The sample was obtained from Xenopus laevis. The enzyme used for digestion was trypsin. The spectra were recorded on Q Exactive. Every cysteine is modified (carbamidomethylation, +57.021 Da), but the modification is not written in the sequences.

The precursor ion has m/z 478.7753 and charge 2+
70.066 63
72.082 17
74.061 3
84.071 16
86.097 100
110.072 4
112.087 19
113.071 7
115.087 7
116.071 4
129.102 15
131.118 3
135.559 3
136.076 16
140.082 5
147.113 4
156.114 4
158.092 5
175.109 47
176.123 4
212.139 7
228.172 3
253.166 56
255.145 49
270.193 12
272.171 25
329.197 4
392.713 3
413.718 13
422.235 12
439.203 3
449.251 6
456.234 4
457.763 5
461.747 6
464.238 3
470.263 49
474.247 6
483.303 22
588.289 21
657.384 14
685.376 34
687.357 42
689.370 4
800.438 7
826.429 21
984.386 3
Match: LRVNW[+15.9949]PR [0.90]
Modifications: oxidation on W5
Elemental formula: C43H69N15O10
Theoretical neutral mass: 955.5352 Da
Precursor error: +0.9 ppm
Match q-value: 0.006
Order not fixed by the main ion series: P6-R7
Explained peaks:
* 70.066 = Imm-P
* 72.082 = Imm-V
* 86.097 = Imm-L/I
* 112.087 = Imm-R-NH3
* 158.092 = y1-NH3+
* 253.166 = b2-NH3+
* 255.145 = y2-NH3+
* 270.193 = b2+
* 272.171 = y2+
* 413.718 = y6-NH3++
* 422.235 = y6++
* 456.234 = y3-H2O+
* 470.263 = precursor-NH3++
* 474.247 = y3+
* 483.303 = b4+
* 588.289 = y4+
* 657.384 = a5+
* 685.376 = b5+
* 687.357 = y5+
* 826.429 = y6-NH3+